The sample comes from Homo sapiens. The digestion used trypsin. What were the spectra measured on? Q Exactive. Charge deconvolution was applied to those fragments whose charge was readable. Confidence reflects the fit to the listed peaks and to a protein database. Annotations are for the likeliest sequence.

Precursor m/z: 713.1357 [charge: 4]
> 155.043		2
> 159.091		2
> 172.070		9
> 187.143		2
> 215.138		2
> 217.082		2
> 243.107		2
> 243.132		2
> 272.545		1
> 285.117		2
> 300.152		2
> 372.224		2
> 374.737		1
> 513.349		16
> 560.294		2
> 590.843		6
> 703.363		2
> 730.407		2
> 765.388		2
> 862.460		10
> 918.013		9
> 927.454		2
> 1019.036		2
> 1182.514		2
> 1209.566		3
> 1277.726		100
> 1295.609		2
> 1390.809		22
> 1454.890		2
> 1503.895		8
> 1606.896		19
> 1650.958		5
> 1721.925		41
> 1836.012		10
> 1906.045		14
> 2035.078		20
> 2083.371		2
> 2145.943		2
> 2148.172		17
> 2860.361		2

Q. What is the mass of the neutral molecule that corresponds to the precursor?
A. 2848.514 Da; that is (m/z − 1.00728) times 4.

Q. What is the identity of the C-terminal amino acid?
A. R (arginine).

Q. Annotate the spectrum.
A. 1277.726 [y11], 1721.925 [y15], 1390.809 [y12], 2035.078 [y18], 1606.896 [y14], 2148.172 [y19], 513.349 [y4], 1906.045 [y17], 172.070 [b2], 918.013 [y16^2], 1503.895 [y13], 590.843 [y10^2], 215.138 [int. TL], 155.043 [b2-17], 243.132 [int. LE], 243.107 [b3], 300.152 [int. ALD], 217.082 [int. TD], 187.143 [int. TL-28]

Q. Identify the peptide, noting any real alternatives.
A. GNASGTTLLEALDCILPPTRPTDKPLR (firm, 99%)

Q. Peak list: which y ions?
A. y4, y10, y11, y12, y13, y14, y15, y16, y17, y18 and y19.

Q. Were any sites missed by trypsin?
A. No, none.

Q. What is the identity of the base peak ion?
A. At m/z 1277.726: y11, corresponding to the last 11 residues (PPTRPTDKPLR), charge 1+.